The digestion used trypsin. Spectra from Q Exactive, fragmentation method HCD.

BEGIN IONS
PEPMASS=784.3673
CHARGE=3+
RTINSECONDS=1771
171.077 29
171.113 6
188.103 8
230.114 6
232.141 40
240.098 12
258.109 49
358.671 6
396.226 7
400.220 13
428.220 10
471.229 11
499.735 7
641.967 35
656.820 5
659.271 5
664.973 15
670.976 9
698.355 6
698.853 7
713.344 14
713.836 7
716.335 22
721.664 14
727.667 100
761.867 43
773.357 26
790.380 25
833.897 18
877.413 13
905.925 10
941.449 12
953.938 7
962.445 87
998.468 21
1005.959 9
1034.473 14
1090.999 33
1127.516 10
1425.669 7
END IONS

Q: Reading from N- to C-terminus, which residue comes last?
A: Residue: arginine (R).

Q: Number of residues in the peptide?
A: Residues: 26.

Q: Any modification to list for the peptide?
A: Yes. On the peptide: oxidation on P3, oxidation on P6 and oxidation on P12.

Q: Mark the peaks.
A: {"171.077": "internal P(+15.99)G", "171.113": "b2", "232.141": "y2", "240.098": "internal P(+15.99)GS-H2O", "258.109": "internal P(+15.99)GS", "358.671": "y7^2", "396.226": "internal PP(+15.99)GK", "400.220": "a5", "428.220": "b5", "471.229": "y10^2", "499.735": "y11^2", "656.820": "y14^2", "713.344": "y15^2", "716.335": "y7", "727.667": "y24^3", "761.867": "y16^2", "773.357": "y8", "790.380": "y17^2", "833.897": "y18^2", "877.413": "y19^2", "905.925": "y20^2", "941.449": "y10", "953.938": "y21-NH3^2", "962.445": "y21^2", "998.468": "y11", "1005.959": "y22^2", "1034.473": "y23^2", "1090.999": "y24^2", "1127.516": "y12", "1425.669": "y15"}

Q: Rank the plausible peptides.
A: GLP(+15.99)GSP(+15.99)GSSGPP(+15.99)GKEGPAGPSGQDGR
Match confidence: very likely
Competing matches: none in contention